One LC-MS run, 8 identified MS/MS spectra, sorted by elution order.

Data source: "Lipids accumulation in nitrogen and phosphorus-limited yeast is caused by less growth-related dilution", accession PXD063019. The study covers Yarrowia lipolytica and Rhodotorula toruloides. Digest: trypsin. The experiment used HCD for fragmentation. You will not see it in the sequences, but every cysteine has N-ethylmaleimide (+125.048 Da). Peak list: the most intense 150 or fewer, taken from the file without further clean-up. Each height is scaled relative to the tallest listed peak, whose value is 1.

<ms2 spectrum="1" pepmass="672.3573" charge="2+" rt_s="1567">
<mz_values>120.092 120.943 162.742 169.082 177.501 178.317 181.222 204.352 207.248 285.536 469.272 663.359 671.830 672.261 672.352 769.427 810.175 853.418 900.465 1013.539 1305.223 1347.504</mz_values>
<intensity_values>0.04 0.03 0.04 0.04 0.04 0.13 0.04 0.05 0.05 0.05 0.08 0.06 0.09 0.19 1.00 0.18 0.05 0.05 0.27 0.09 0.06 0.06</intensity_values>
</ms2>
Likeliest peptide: VGSSIMGSRPPKQ, 0.90
Peaks accounted for:
mz,ion
469.272,y4
663.359,parent-H2O^2
769.427,y7
900.465,y8
1013.539,y9

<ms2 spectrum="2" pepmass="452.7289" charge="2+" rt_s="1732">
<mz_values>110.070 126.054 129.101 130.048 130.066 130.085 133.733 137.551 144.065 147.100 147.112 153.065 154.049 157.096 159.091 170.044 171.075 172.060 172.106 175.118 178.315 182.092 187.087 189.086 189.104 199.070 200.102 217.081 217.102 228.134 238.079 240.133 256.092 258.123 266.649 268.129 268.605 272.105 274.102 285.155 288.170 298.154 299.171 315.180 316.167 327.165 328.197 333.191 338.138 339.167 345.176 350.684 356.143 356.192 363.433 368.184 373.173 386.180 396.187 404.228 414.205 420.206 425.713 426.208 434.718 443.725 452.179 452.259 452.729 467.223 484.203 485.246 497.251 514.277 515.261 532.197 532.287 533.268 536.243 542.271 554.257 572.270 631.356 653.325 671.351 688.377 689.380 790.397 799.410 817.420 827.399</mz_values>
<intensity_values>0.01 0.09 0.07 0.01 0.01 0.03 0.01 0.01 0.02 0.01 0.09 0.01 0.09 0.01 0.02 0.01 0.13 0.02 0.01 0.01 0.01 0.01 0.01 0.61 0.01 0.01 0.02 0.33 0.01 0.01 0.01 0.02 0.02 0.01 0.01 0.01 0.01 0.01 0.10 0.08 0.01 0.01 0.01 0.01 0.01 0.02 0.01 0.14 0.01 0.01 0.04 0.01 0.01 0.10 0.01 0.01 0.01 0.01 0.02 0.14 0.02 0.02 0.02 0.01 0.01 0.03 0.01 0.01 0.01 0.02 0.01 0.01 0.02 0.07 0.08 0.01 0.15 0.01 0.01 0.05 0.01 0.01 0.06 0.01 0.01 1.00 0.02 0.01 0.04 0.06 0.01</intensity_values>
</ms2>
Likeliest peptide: SEGVQAWK, 0.99
Peaks accounted for:
mz,ion
129.101,y1-H2O
130.085,y1-NH3
147.112,y1
157.096,int. GV
159.091,W immonium
172.106,int. QA-CO
189.086,a2
199.070,b2-H2O
200.102,int. QA
217.081,b2
228.134,int. VQ
256.092,b3-H2O
258.123,int. AW
266.649,y4^2
274.102,b3
285.155,int. GVQ
299.171,int. VQA
315.180,y2-H2O
316.167,y2-NH3
333.191,y2
345.176,a4
356.192,int. GVQA
373.173,b4
386.180,int. QAW
404.228,y3
443.725,parent-H2O^2
452.729,parent^2
484.203,b5-NH3
485.246,int. VQAW
514.277,y4-H2O
515.261,y4-NH3
532.287,y4
554.257,b6-H2O
572.270,b6
631.356,y5
671.351,y6-NH3
688.377,y6
689.380,y6 13C
799.410,y7-H2O
817.420,y7

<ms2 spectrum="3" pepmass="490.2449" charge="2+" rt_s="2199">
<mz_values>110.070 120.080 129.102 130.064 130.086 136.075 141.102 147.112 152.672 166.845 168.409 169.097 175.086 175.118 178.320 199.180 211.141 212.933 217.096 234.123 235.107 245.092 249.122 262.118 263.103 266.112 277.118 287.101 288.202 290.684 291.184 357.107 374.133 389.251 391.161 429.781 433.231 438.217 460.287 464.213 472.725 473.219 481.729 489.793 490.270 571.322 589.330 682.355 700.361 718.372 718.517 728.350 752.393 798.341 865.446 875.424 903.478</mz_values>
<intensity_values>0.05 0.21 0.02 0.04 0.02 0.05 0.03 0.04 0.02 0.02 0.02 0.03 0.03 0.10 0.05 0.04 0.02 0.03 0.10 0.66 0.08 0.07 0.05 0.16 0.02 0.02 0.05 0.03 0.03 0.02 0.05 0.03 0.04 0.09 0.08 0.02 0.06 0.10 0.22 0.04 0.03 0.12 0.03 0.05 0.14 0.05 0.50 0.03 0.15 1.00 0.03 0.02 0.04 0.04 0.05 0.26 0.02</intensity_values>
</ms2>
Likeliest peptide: NFEEATLR, 0.99
Peaks accounted for:
mz,ion
120.080,F immonium
175.118,y1
234.123,a2
245.092,b2-NH3
249.122,int. FE-CO
262.118,b2
277.118,int. FE
288.202,y2
374.133,b3-NH3
389.251,y3
391.161,b3
433.231,y7^2
460.287,y4
481.729,parent-NH3^2
571.322,y5-H2O
589.330,y5
700.361,y6-H2O
718.372,y6
865.446,y7

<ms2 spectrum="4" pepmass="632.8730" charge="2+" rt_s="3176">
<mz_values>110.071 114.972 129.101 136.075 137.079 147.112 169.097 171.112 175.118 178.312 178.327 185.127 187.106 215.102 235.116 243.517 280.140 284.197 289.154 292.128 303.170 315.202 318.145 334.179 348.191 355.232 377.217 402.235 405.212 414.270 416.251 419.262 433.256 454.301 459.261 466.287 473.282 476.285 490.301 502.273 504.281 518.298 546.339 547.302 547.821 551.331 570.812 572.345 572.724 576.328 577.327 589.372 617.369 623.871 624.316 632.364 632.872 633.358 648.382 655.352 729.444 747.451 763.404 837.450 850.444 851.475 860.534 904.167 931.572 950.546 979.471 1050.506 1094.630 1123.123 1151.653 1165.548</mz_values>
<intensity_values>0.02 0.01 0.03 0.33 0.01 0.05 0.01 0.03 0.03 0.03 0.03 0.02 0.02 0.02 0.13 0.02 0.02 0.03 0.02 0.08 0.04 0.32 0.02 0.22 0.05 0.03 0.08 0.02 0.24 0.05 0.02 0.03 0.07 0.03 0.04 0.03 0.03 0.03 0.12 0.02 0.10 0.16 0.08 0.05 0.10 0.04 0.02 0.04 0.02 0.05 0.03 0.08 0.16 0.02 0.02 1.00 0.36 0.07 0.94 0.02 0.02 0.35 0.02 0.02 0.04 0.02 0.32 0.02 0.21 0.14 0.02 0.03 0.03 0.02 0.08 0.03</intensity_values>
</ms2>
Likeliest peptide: LGYALVPHVPAK, 0.99
Peaks accounted for:
mz,ion
110.071,H immonium
129.101,y1-H2O
136.075,Y immonium
137.079,Y immonium 13C
147.112,y1
169.097,int. PA
171.112,b2
185.127,int. AL
235.116,int. PH
284.197,int. ALV
292.128,int. GYA
315.202,y3
334.179,b3
348.191,int. YAL
377.217,a4
405.212,b4
414.270,y4
433.256,int. VPHV
466.287,y9^2
490.301,a5
502.273,int. PHVPA
518.298,b5
547.821,y10^2
551.331,y5
576.328,y11^2
589.372,a6
617.369,b6
623.871,parent-H2O^2
632.872,parent^2
648.382,y6
747.451,y7
851.475,b8
860.534,y8
931.572,y9
950.546,b9
1094.630,y10
1151.653,y11
Another precursor seems to contribute: VDAESWTTLSR/2 at m/z 632.81, with y1 175.118, b2 215.102, y4 476.285, y5 577.327, y6 763.404, y7 850.444, y10 1165.548

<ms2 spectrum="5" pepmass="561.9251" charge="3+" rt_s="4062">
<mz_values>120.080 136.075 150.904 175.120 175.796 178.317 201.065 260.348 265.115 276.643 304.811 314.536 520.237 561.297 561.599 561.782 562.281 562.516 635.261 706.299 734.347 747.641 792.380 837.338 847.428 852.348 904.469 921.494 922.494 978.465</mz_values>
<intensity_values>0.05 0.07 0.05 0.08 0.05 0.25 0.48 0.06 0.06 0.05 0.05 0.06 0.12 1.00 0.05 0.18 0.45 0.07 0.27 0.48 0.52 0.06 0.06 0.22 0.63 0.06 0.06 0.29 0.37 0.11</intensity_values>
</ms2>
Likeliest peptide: RSFVEDLMADEESR, 0.90
Peaks accounted for:
mz,ion
120.080,F immonium
175.120,y1
520.237,y4
635.261,y5
706.299,y6
734.347,b6
837.338,y7
847.428,b7
978.465,b8

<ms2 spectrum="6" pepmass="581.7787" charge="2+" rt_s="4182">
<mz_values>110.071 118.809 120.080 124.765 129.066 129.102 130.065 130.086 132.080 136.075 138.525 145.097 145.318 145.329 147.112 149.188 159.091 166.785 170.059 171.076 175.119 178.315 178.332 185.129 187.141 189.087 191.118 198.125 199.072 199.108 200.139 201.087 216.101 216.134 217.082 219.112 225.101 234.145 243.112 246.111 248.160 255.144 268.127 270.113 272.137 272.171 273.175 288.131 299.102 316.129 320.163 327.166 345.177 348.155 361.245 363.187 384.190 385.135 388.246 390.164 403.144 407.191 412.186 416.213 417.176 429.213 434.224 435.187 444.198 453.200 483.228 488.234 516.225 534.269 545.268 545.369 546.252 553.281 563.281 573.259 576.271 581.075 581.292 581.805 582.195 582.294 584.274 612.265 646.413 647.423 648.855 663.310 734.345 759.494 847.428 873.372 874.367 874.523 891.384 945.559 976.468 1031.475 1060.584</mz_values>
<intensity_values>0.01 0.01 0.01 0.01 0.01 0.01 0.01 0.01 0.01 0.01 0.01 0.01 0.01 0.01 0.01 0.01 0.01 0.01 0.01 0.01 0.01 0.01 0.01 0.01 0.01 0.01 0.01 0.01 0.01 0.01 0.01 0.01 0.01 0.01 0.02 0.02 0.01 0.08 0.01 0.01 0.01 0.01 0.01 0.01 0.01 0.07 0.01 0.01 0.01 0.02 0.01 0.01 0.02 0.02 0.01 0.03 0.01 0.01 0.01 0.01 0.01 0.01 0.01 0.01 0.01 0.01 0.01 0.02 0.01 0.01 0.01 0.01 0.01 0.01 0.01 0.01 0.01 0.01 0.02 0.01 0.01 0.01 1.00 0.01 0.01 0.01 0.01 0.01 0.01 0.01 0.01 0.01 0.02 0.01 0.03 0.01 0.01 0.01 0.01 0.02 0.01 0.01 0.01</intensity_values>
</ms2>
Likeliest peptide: WEIAEFDPR, 0.99
Peaks accounted for:
mz,ion
120.080,F immonium
159.091,W immonium
175.119,y1
255.144,y2-NH3
272.171,y2
273.175,y2 13C
288.131,a2
316.129,b2
348.155,int. AEF
429.213,b3
534.269,y4
663.310,y5
734.345,y6
847.428,y7
873.372,b7-H2O
891.384,b7
976.468,y8

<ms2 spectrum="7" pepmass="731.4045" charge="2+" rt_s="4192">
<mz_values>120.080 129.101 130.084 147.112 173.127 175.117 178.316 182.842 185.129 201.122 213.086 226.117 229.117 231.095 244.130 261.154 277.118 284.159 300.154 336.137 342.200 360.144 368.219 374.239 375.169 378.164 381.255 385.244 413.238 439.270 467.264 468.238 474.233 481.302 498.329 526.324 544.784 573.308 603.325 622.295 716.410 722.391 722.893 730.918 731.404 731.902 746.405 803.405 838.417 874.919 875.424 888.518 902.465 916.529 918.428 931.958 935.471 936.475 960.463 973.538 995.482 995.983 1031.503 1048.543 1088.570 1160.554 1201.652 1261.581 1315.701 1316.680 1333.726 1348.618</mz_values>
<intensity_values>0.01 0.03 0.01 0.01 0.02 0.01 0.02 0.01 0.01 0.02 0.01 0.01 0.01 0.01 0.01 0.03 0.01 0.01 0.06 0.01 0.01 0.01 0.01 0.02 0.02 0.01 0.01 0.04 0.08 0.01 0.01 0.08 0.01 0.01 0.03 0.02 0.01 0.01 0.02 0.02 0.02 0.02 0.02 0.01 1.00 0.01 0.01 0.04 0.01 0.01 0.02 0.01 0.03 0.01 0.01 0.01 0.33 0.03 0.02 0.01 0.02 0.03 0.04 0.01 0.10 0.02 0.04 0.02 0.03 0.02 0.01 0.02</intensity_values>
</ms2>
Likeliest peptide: GRIFELSLGDLNK, 0.99
Peaks accounted for:
mz,ion
120.080,F immonium
129.101,y1-H2O
130.084,y1-NH3
147.112,y1
244.130,y2-NH3
261.154,y2
374.239,y3
544.784,b10^2
603.325,b5
716.410,b6
722.391,parent-H2O^2
722.893,parent-H2O^2 13C
731.404,parent^2
731.902,parent^2 13C
746.405,y7
916.529,b8
973.538,b9
1088.570,b10
1201.652,b11
1315.701,b12
Another precursor seems to contribute: LADLIPPQQFYR/2 at m/z 730.90, with y1 175.117, b2 185.129, b3 300.154, b4 413.238, b5 526.324, y6 838.417, y7 935.471

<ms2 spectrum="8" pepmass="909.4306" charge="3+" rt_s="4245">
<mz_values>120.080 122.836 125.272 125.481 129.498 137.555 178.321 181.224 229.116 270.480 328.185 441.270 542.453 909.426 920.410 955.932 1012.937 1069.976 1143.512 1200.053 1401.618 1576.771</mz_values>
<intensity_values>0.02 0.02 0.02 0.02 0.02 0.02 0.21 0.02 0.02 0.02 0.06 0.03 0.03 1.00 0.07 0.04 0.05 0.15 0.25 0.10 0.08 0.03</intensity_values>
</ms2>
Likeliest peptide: LDVIFNNAGIMHPQDDNALNTEER, 0.90
Peaks accounted for:
mz,ion
120.080,F immonium
229.116,b2
328.185,b3
441.270,b4
909.426,parent^3
920.410,y16^2
955.932,y17^2
1069.976,y19^2
1143.512,y20^2
1200.053,y21^2
1401.618,y12